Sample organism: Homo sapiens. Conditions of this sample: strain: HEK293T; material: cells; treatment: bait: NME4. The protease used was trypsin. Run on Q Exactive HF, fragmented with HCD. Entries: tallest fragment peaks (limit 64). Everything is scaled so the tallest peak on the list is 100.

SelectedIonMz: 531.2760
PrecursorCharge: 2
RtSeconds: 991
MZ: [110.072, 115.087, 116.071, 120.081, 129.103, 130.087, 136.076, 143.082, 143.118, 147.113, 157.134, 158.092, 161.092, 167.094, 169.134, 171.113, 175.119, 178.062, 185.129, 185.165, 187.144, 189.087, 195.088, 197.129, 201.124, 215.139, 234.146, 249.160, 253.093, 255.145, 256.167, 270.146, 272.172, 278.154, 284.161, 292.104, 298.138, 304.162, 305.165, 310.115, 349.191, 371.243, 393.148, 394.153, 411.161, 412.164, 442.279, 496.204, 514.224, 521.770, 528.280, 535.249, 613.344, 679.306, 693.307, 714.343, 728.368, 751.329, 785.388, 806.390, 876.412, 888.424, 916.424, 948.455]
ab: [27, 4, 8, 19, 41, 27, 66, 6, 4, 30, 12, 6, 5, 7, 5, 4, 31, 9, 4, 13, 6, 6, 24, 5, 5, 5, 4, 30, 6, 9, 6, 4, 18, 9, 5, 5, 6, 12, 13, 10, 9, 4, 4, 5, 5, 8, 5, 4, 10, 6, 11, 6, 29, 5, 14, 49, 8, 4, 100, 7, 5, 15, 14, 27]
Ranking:
1) IYGDGNAVPR | very high, 99%
Elemental formula: C46H72N14O15 | Theoretical neutral mass: 1060.5302 Da | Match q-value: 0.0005 | Protein: Bifunctional UDP-N-acetylglucosamine 2-epimerase/N-acetylmannosamine kinase (GNE, Q9Y223) | Location: 360-369 | Order taken from the database: G5-N6
Fragment matches: 136.08 [imm. Y]; 158.09 [y(1)-NH3]; 175.12 [y(1)]; 249.16 [a(2)]; 255.15 [y(2)-NH3]; 270.15 [y(5)-NH3^2]; 272.17 [y(2)]; 371.24 [y(3)]; 442.28 [y(4)]; 613.34 [y(6)]; 728.37 [y(7)]; 785.39 [y(8)]; 948.46 [y(9)]